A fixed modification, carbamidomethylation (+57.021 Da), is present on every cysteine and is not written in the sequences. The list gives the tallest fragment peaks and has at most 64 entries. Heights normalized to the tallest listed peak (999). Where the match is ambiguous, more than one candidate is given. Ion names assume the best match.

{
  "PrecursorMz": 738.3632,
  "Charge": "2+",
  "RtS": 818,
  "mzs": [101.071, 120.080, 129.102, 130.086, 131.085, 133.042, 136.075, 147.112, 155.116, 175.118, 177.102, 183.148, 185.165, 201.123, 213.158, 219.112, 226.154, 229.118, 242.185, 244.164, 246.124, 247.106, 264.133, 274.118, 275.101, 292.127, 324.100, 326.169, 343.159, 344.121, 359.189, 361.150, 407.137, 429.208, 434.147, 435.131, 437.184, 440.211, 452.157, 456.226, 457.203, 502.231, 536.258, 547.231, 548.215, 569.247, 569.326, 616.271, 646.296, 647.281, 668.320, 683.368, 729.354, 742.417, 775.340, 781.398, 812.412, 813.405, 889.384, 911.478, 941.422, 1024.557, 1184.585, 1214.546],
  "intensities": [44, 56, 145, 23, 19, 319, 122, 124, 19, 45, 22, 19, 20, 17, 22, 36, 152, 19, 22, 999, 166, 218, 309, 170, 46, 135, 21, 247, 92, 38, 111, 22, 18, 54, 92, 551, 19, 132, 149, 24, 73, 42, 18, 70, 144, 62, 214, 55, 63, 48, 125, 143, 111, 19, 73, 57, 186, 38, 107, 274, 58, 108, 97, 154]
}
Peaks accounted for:
y1 +K 147.112
y2 +P 244.164
y3 +D 359.189
y5 +PI 569.326
y6 +N 683.368
y7 +E 812.412
y8 +V 911.478
y9 +I 1024.557
y10 +C 1184.585
b2 +QY 292.127
b3 +C 452.157
y1-H2O 129.102
y1-NH3 130.086
y2-H2O 226.154
b2-H2O 274.118
b2-NH3 275.101
b3-H2O 434.147
b3-NH3 435.131
b4-H2O 547.231
b4-NH3 548.215
b5-H2O 646.296
b5-NH3 647.281
b6-H2O 775.340
b7-H2O 889.384
b10-H2O 1214.546
a1 101.071
a2 264.133
prec-H2O++ 729.354
internal-IV-CO 185.165
internal-VE-CO 201.123
internal-IV 213.158
internal-VE 229.118
internal-YC 324.100
internal-PID 326.169
internal-VEN 343.159
internal-YCI 437.184
internal-VENP 440.211
internal-CIVE 502.231
C(cam) immonium 133.042
Y immonium 136.075
Match: QYCIVENPIDPK (almost certain, 99%)
Modified residues: only the fixed ones | Chemical formula: C65H102N16O21S | Precursor error: -0.5 ppm | Explained intensity: 82% | Protein: Major vault protein beta (mvpB, P54659) | Residues: 288-299 | Species: Dictyostelium discoideum | Measured neutral mass: 1474.712 Da | Residues the ladder does not order: Q1-Y2, P8-I9

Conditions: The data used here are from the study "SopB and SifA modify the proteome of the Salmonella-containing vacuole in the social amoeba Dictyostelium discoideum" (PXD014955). Species listed for the study: Dictyostelium discoideum and Salmonella enterica subsp. enterica serovar Typhimurium str. 14028S. Sample details: fraction: gel slice 4. Protein cleavage by trypsin. Instrument: Q Exactive; fragmentation: HCD.